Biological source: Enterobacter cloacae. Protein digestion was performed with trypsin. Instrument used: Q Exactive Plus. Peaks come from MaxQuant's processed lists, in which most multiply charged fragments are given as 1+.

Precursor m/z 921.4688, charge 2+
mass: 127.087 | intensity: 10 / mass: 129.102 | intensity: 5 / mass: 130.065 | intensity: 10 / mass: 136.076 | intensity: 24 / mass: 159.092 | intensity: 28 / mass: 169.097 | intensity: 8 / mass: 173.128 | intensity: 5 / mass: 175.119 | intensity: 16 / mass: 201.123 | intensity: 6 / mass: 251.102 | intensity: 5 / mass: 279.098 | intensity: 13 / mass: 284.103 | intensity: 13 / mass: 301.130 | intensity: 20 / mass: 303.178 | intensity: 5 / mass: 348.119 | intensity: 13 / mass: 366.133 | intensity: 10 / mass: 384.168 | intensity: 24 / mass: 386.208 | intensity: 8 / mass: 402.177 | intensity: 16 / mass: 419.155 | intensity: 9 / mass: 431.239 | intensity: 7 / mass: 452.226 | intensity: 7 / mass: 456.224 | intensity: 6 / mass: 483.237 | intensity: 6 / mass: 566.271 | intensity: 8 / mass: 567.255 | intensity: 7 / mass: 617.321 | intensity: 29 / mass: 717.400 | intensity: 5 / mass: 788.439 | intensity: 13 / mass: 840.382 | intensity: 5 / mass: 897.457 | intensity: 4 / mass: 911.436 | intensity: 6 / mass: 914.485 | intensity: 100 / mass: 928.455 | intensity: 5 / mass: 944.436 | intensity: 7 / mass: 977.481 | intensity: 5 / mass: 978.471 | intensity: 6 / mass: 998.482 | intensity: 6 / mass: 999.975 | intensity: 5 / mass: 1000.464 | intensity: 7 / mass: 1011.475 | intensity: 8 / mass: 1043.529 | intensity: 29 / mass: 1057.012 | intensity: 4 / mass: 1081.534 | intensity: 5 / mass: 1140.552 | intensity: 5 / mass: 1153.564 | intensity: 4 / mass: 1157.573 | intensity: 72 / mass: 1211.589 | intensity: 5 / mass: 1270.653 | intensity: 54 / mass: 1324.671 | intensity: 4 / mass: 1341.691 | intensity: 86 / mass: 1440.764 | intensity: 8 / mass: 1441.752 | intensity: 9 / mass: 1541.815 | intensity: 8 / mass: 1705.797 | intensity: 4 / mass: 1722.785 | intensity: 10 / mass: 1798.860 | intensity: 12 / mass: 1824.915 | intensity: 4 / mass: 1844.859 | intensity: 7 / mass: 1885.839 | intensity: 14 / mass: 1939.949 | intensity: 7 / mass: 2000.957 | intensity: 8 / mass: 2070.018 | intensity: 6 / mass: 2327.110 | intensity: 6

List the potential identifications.
1. WNTVALNEPSIWQQR: 0.85
2. WNTVALNEPSLWQQR: 0.10
Mass alone cannot separate the I and L versions.

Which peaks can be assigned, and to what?
| m/z | ion |
|---|---|
| 159.092 | immonium W |
| 173.128 | TV-CO internal |
| 175.119 | y1 |
| 201.123 | TV internal |
| 284.103 | b2-NH3 |
| 301.130 | b2 |
| 303.178 | y2 |
| 384.168 | b3-H2O |
| 386.208 | NTVA internal |
| 402.177 | b3 |
| 431.239 | y3 |
| 483.237 | b4-H2O |
| 617.321 | y4 |
| 897.457 | y7-NH3 |
| 914.485 | y7 |
| 928.455 | b8 |
| 1043.529 | y8 |
| 1140.552 | y9-NH3 |
| 1157.573 | y9 |
| 1270.653 | y10 |
| 1324.671 | y11-NH3 |
| 1341.691 | y11 |
| 1440.764 | y12 |
| 1441.752 | y12 iso1 |
| 1541.815 | y13 |

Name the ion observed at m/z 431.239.
m/z 431.239 is due to y3, that is, the last 3 residues (QQR), charge 1+.

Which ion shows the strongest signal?
Assignment for m/z 914.485: y7, i.e. the last 7 residues (PSIWQQR), charge 1+.

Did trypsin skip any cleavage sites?
None were missed.